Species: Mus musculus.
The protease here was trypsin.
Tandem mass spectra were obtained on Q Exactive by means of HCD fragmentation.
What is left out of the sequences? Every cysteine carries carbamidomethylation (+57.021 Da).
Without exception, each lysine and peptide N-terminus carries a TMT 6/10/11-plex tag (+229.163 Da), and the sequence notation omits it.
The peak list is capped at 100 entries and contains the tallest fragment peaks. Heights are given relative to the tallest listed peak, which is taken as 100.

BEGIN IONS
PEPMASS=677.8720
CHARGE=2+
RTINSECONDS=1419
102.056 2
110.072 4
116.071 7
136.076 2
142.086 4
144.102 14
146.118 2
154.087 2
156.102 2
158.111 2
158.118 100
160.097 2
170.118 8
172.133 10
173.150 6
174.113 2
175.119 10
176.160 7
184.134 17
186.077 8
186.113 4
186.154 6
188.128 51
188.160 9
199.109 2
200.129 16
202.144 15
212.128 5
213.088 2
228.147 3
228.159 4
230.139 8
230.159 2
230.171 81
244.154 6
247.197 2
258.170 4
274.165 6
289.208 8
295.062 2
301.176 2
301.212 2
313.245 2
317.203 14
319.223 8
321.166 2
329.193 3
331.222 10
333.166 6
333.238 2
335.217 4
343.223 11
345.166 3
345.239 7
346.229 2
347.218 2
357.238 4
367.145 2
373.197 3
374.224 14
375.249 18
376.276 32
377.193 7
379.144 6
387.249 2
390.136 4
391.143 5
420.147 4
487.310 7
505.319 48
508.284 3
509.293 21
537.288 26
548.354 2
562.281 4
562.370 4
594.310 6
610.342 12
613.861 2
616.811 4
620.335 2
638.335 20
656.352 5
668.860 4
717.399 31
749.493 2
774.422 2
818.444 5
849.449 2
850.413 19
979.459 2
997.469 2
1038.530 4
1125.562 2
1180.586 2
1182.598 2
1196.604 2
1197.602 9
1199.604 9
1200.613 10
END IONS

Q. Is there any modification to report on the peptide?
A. None.

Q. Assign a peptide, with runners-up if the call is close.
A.
#1 SGYTPDEK: 90%

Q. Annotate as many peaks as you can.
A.
ion	m/z
imm E	102.056
imm Y	136.076
intact tag	230.171
a1	289.208
b1	317.203
a2	346.229
b2	374.224
y1	376.276
y2-H2O	487.310
y2	505.319
a3	509.293
b3	537.288
a4	610.342
b4	638.335
precursor-H2O^2	668.860
y4	717.399
y5	818.444
b6	850.413
b7	979.459
y7	1038.530

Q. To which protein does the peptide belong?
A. NADH dehydrogenase [ubiquinone] 1 beta subcomplex subunit 6 (Ndufb6, Q3UIU2), residues 2 to 9.